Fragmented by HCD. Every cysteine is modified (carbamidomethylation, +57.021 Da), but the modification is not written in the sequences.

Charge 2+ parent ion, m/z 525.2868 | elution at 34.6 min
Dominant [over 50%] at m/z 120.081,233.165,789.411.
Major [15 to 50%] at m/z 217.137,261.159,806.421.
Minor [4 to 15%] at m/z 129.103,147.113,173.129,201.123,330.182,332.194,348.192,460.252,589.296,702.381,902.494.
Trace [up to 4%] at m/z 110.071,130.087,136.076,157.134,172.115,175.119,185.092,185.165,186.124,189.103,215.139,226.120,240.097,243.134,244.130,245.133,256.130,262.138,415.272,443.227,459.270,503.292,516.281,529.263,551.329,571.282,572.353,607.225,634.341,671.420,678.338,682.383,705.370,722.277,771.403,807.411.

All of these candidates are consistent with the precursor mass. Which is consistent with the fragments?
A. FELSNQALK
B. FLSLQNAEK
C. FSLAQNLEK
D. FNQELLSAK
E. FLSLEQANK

(E)

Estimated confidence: 0.99
Peak assignments:
147.113,y1
332.194,y3
460.252,y4
589.296,y5
702.381,y6
902.494,y8
261.159,b2
348.192,b3
789.411,b7
129.103,y1-H2O
130.087,y1-NH3
244.130,y2-NH3
443.227,y4-NH3
571.282,y5-H2O
330.182,b3-H2O
771.403,b7-H2O
233.165,a2
516.281,prec-H2O^2
173.129,LS-CO internal
201.123,LS internal
215.139,LE-CO internal
243.134,LE internal
120.081,immonium F